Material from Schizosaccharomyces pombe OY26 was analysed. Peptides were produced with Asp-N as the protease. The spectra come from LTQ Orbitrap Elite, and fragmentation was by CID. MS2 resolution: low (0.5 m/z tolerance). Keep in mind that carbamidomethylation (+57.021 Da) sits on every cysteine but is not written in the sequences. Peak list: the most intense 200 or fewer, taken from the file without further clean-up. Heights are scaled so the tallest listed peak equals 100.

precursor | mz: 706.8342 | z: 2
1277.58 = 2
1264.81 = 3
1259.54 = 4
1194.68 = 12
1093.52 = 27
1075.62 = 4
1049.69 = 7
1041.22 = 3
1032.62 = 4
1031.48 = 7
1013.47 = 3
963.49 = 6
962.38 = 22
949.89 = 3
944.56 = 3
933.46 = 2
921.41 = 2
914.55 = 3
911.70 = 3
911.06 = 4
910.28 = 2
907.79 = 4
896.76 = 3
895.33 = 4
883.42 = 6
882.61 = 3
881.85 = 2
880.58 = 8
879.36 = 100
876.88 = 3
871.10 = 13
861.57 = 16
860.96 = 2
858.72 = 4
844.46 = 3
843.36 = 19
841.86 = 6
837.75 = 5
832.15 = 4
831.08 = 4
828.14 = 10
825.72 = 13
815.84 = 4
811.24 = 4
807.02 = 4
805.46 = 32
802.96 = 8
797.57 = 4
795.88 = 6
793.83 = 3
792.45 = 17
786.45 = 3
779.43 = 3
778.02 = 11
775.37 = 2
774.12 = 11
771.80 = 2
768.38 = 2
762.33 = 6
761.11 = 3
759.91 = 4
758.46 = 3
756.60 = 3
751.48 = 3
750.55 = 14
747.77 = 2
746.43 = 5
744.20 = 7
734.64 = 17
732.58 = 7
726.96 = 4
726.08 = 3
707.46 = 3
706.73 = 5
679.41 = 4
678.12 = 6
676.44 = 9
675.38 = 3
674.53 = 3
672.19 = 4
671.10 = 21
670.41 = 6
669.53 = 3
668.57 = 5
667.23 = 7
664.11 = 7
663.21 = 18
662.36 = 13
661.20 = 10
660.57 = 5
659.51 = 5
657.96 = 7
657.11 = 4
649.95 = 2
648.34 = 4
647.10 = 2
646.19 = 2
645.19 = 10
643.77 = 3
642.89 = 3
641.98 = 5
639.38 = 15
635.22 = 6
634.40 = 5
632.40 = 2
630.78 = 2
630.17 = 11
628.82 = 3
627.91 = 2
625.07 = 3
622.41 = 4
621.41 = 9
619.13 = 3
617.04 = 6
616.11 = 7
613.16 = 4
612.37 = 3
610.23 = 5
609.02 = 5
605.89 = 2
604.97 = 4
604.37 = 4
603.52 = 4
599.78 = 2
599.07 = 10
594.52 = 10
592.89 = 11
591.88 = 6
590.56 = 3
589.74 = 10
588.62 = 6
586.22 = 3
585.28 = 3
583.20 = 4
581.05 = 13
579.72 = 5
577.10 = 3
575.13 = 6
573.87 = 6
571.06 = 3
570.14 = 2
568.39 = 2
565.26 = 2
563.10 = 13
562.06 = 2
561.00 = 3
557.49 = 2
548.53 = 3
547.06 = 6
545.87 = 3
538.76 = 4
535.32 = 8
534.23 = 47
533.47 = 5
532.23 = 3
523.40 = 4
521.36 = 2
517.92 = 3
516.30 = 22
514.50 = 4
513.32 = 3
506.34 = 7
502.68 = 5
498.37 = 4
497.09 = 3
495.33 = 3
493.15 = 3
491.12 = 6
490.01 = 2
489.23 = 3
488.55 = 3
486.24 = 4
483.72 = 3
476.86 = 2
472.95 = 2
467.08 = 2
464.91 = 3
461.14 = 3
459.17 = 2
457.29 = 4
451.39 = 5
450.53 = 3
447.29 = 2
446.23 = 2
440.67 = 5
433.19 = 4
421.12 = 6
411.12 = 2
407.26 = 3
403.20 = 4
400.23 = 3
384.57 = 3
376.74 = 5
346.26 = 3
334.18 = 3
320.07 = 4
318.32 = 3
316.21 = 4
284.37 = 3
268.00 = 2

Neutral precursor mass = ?
The m/z less the proton mass (1.00728), all multiplied by 2, is 1411.654 Da.

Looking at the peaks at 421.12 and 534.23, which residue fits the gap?
The interval measures 113.11 and matches leucine or isoleucine (L/I), residue mass 113.08.

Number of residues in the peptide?
13 residues in total.

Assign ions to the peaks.
- 621.41: y6
- 750.55: y7
- 879.36: y8
- 421.12: b4
- 534.23: b5
- 663.21: b6
- 792.45: b7
- 962.38: b9
- 1093.52: b10
- 1194.68: b11
- 403.20: b4-H2O
- 516.30: b5-H2O
- 645.19: b6-H2O
- 535.32: b5 isotope
- 622.41: y6 isotope
- 646.19: b6-H2O isotope
- 664.11: b6 isotope
- 751.48: y7 isotope
- 963.49: b9 isotope

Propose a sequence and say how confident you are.
DTFGIEEGLMTTV
ID confidence: near certain, 99%

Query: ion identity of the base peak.
It is y8 at m/z 879.36: the last 8 residues (EEGLMTTV), charge 1+.

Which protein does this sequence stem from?
Glyceraldehyde-3-phosphate dehydrogenase 2 (gpd3, O43026), residues 166 to 178 (not unique: other genes encoding it, 1).

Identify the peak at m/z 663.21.
m/z: 663.21 | Ion: b6 | Description: the first 6 residues (DTFGIE), charge 1+

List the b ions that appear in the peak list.
b4, b5, b6, b7, b9, b10 and b11.